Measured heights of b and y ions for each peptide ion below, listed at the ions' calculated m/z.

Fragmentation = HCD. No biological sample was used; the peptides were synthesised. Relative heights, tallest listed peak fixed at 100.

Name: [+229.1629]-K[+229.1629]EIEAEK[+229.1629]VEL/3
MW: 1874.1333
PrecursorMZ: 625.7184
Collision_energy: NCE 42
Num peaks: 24
132.102 3 y1
261.145 1 y2
294.218 13 b1(2+)
358.739 100 b2(2+)
359.239 28 y4(2+)
415.281 25 b3(2+)
479.802 52 b4(2+)
515.321 21 b5(2+)
579.842 40 b6(2+)
580.342 18 y8(2+)
587.428 8 b1
716.471 17 b2
717.471 18 y4
758.471 7 b7(2+)
829.555 4 b3
846.513 9 y5
872.527 3 b9(2+)
917.551 13 y6
958.597 10 b4
1029.635 8 b5
1046.593 11 y7
1158.677 12 b6
1159.677 11 y8
1288.720 4 y9

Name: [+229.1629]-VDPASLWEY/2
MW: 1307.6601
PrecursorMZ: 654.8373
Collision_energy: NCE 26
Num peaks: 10
182.081 7 y1
311.124 4 y2
444.266 9 b2
497.203 6 y3
610.287 17 y4
612.355 8 b4
699.387 22 b5
812.472 100 b6
998.551 45 b7
1127.593 7 b8

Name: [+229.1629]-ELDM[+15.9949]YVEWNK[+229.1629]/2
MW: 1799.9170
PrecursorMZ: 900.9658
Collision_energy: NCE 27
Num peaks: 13
359.213 36 b1
376.276 27 y1
472.297 27 b2
490.319 36 y2
587.324 100 b3
676.398 45 y3
805.441 36 y4
897.423 9 b5
904.509 18 y5
996.491 9 b6
1067.572 9 y6
1125.534 18 b7
1214.608 18 y7

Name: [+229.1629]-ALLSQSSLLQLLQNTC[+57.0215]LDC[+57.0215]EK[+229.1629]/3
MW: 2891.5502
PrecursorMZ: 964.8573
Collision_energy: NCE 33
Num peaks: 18
376.276 100 y1
414.291 17 b2
505.318 17 y2
527.375 33 b3
614.407 17 b4
665.349 67 y3
742.466 17 b5
780.376 67 y4
893.460 33 y5
916.530 50 b7
1029.614 67 b8
1053.491 50 y6
1142.698 50 b9
1154.538 33 y7
1268.581 33 y8
1270.757 17 b10
1396.640 17 y9
1496.925 17 b12

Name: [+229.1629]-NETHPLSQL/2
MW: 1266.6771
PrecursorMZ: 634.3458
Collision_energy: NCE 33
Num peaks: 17
132.102 2 y1
260.160 4 y2
344.213 4 b1
347.193 11 y3
356.185 50 b4(2+)
404.711 19 b5(2+)
460.277 2 y4
461.253 52 b6(2+)
473.256 12 b2
504.769 29 b7(2+)
557.329 38 y5
568.799 13 b8(2+)
574.303 34 b3
711.362 100 b4
808.415 3 b5
921.499 7 b6
1008.531 3 b7

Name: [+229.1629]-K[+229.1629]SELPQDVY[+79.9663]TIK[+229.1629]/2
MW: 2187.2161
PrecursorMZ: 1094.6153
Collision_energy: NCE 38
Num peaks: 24
376.276 100 y1
489.360 26 y2
571.353 4 b6(2+)
587.428 46 b1
590.407 23 y3
628.866 34 b7(2+)
674.460 17 b2
678.400 11 b8(2+)
799.915 8 b9(2+)
803.503 79 b3
833.437 15 y4
850.439 5 b10(2+)
916.587 67 b4
932.506 26 y5
1013.640 3 b5
1047.532 7 y6
1141.698 9 b6
1256.725 49 b7
1272.644 30 y8
1355.793 7 b8
1385.728 5 y9
1598.823 2 b9
1601.802 5 y11
1699.871 3 b10

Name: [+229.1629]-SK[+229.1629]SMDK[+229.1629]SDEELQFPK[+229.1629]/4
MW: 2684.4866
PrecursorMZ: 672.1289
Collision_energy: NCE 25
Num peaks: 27
237.168 21 y2(2+)
310.702 8 y3(2+)
337.734 1 b2(2+)
374.731 2 y4(2+)
376.276 6 y1
446.770 1 b4(2+)
455.611 1 b6(3+)
473.328 74 y2
504.283 8 b5(2+)
522.964 38 b8(3+)
565.978 6 b9(3+)
608.992 15 b10(3+)
620.397 22 y3
646.687 31 b11(3+)
689.373 100 b12(3+)
738.396 92 b13(3+)
748.456 8 y4
783.942 2 b8(2+)
839.974 5 y10(2+)
848.463 1 b9(2+)
861.540 2 y5
912.984 4 b10(2+)
969.526 8 b11(2+)
990.582 1 y6
1033.556 13 b12(2+)
1107.090 7 b13(2+)
1119.625 6 y7

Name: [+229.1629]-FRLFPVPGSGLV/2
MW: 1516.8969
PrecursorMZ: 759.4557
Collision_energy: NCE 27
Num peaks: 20
231.170 3 y2
288.192 1 y3
495.310 17 b6(2+)
529.298 75 y6
533.340 1 b2
543.837 6 b7(2+)
572.347 3 b8(2+)
615.863 12 b9(2+)
628.366 1 y7
644.374 35 b10(2+)
646.424 2 b3
700.916 100 b11(2+)
725.419 7 y8
793.492 12 b4
872.488 2 y9
989.613 49 b6
1143.688 2 b8
1230.720 2 b9
1287.741 4 b10
1400.825 1 b11

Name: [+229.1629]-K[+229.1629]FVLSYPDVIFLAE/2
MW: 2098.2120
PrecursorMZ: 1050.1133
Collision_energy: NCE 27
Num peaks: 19
148.060 1 y1
219.098 4 y2
479.250 5 y4
587.428 1 b1
592.334 2 y5
704.916 24 b8(2+)
754.450 52 b9(2+)
810.992 99 b10(2+)
833.565 2 b3
884.526 100 b11(2+)
903.482 4 y8
941.068 52 b12(2+)
946.649 3 b4
976.587 24 b13(2+)
1033.681 3 b5
1196.744 8 b6
1408.824 1 b8
1507.892 3 b9
1620.977 3 b10

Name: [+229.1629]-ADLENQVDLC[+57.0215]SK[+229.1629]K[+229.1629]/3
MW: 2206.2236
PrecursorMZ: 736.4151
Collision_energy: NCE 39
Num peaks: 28
301.207 24 b1
367.270 4 y2(2+)
376.276 37 y1
410.786 9 y3(2+)
416.234 100 b2
490.802 16 y4(2+)
529.318 38 b3
547.344 80 y5(2+)
604.857 12 y6(2+)
654.391 8 y7(2+)
658.361 45 b4
718.421 6 y8(2+)
733.534 5 y2
772.404 26 b5
775.442 7 y9(2+)
820.566 12 y3
839.964 4 y10(2+)
896.506 10 y11(2+)
900.462 24 b6
916.485 4 b12(2+)
954.019 4 y12(2+)
980.596 13 y4
999.531 8 b7
1093.680 8 y5
1114.558 25 b8
1208.707 12 y6
1227.642 3 b9
1307.776 4 y7

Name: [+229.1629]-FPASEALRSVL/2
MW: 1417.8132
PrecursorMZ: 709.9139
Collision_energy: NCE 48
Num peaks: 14
132.102 6 y1
231.170 36 y2
377.239 100 b1
474.303 16 y4
545.328 28 b3
587.388 5 y5
632.361 18 b4
658.425 17 y6
761.403 39 b5
787.467 3 y7
832.440 22 b6
874.499 6 y8
945.524 11 b7
1042.589 20 y10

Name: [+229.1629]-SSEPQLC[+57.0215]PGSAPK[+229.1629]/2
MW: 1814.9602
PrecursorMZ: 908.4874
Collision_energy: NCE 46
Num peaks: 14
317.202 46 b1
376.276 23 y1
404.234 42 b2
473.328 100 y2
533.277 75 b3
544.366 10 y3
630.330 17 b4
631.398 4 y4
688.419 5 y5
758.388 39 b5
785.472 17 y6
871.472 9 b6
945.503 2 y7
1031.503 3 b7

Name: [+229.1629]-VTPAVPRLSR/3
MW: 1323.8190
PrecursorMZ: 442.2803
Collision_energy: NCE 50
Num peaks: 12
175.119 44 y1
262.151 10 y2
314.698 5 y5(2+)
329.239 64 b1
364.232 2 y6(2+)
375.235 12 y3
430.286 100 b2
448.277 4 y8(2+)
527.339 5 b3
598.376 14 b4
628.389 2 y5
798.494 1 y7